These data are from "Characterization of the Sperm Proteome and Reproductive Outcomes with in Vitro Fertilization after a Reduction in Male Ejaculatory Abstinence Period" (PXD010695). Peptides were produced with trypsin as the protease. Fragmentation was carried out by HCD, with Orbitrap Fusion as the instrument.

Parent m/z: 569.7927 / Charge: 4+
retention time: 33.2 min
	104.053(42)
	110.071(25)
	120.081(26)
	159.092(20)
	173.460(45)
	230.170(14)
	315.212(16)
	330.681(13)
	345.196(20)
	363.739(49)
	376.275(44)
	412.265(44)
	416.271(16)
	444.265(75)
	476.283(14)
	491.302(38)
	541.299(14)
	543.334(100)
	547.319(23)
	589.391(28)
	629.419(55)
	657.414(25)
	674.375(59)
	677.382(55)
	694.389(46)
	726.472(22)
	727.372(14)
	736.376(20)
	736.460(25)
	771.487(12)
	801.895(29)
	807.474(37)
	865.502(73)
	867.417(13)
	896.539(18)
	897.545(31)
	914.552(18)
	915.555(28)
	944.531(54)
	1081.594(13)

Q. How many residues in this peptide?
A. It has 17 residues.

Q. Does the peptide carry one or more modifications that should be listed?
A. Yes, report a TMT 6/10/11-plex tag on the N-terminus.

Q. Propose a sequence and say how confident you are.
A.
#1 [TMT6plex]-DVVMMENFHHIFATLSR - 99%

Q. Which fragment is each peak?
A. 104.05: immonium M | 110.07: immonium H | 120.08: immonium F | 230.17: tag ion | 345.20: b(1) | 416.27: a(2) | 444.27: b(2) | 476.28: y(4) | 541.30: y(9)(2+) | 543.33: b(3) | 547.32: y(5) | 674.38: b(4) | 694.39: y(6) | 727.37: y(12)-H2O(2+) | 736.38: y(12)(2+) | 801.90: y(13)(2+) | 807.47: y(7) | 867.42: y(14)(2+) | 944.53: y(8) | 1081.59: y(9)